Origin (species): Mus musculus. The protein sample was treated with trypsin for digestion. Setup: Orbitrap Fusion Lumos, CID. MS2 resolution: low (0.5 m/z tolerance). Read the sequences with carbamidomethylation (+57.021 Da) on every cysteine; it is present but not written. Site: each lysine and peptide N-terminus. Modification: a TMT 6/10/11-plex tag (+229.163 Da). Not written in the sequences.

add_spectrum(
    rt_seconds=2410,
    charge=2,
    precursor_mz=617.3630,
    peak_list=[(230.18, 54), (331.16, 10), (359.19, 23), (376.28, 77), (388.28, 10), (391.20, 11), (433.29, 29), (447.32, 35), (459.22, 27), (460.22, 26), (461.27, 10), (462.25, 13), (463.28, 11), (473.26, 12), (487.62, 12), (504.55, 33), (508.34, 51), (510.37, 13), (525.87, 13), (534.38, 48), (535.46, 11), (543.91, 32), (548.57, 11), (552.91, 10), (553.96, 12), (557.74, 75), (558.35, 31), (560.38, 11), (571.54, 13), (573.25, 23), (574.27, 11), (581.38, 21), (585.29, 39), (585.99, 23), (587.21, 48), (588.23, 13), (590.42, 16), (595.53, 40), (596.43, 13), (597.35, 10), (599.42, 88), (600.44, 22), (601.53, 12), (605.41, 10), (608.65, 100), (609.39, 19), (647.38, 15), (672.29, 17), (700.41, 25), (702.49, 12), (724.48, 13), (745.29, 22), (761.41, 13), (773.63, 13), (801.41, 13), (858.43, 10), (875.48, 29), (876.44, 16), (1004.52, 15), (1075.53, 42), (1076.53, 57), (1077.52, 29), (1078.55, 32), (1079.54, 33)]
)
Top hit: ENNITGK
Confidence: very high
Next best: none in contention
Modified residues: only the fixed ones
Elemental formula: C47[13C]8H94N12[15N]2O17
Precursor mass error: -1.3 ppm
Protein: Mitogen-activated protein kinase kinase kinase 20 (Map3k20, Q9ESL4)
Order not fixed by the main ion series: none
What each peak is: precursor-H2O^2+ at 608.65, y1 at 376.28, y3 at 534.38, b3 at 587.21, y6 at 875.48, y2 at 433.29, b4 at 700.41, b1 at 359.19, y6 M+1 at 876.44, y4 at 647.38, b3 M+1 at 588.23, b5 at 801.41, y5 at 761.41, b2 at 473.26, y3 M+1 at 535.46, a1 at 331.16, b6 at 858.43